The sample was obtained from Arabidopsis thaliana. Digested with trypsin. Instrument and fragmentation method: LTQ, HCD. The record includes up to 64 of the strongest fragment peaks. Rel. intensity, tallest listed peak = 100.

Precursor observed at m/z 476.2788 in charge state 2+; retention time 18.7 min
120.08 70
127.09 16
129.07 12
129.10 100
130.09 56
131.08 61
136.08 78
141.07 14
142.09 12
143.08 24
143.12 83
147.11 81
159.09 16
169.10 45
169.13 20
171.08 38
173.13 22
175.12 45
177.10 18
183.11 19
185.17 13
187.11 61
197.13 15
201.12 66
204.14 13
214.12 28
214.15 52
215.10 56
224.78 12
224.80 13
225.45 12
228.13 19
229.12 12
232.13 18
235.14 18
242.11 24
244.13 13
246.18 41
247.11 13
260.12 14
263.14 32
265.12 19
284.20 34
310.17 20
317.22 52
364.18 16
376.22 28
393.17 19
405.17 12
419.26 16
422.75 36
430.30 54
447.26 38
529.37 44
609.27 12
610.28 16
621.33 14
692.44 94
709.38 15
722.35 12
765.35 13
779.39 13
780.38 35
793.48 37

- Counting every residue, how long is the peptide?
  Residues: 8.

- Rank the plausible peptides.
  [+57.0215]-TTYVLAVK
Est. probability: 85%
Could also be: anything else, 15%

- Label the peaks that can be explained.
  y1-H2O = 129.10 | y1-NH3 = 130.09 | a1 = 131.08 | Imm-Y = 136.08 | y1 = 147.11 | a2 = 232.13 | b2-H2O = 242.11 | y2 = 246.18 | b2 = 260.12 | int VLA = 284.20 | y3 = 317.22 | int TYV = 364.18 | int YVL = 376.22 | b3-H2O = 405.17 | y4 = 430.30 | int YVLA = 447.26 | y5 = 529.37 | y6 = 692.44 | y7 = 793.48

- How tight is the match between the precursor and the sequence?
  The m/z should be 476.2791 in theory, so the error is -0.7 ppm.

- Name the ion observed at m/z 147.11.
  mz=147.11; ion=y1; description=the last residue (K), charge 1+

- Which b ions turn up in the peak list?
  b2.

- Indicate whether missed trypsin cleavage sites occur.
  Missed sites: 0.